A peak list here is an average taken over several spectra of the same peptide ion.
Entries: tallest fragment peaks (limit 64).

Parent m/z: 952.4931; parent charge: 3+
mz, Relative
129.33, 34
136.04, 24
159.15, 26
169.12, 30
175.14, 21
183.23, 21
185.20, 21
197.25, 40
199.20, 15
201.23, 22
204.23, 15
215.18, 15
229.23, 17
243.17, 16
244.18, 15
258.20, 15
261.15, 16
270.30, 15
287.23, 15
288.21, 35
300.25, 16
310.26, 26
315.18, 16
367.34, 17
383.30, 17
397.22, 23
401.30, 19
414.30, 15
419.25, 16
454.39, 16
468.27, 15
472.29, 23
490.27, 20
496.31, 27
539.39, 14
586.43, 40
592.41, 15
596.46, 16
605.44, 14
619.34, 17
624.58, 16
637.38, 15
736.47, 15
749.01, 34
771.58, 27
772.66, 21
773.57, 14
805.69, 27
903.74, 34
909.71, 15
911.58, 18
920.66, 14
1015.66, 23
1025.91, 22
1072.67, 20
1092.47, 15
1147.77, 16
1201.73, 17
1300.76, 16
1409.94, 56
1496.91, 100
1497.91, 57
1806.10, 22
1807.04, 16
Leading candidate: SAEMAFVGSGLPVLPVVEWDGKPIGDGK (99%)
Molecular formula: C130H203N31O39S | Calculated monoisotopic mass: 2854.4575 Da | Backbone bonds with an ion: 15 of 27 | Stretches of unproven order: S1-E3, G8-L11, P15-V16, W19-D20, G21-K22, P23-D26, G27-K28
Peak identities: y1-18 (129.33), y2 (204.23), b3-18 (270.30), b3 (288.21), b4-18 (401.30), b4 (419.25), b5-18 (472.29), b5 (490.27), y6 (586.43), b6-18 (619.34), b6 (637.38), b7 (736.47), y14^2 (749.01), y8 (771.58), y15^2 (805.69), y17^2 (903.74), y10 (1072.67), b12 (1147.77), y11 (1201.73), y12 (1300.76), y14 (1496.91), y14 13C (1497.91), y17 (1806.10), y17 13C (1807.04)

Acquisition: Species sampled: Zea mays. The fragmentation method was HCD. Fragments were measured at unit resolution, so match them within 0.5 m/z.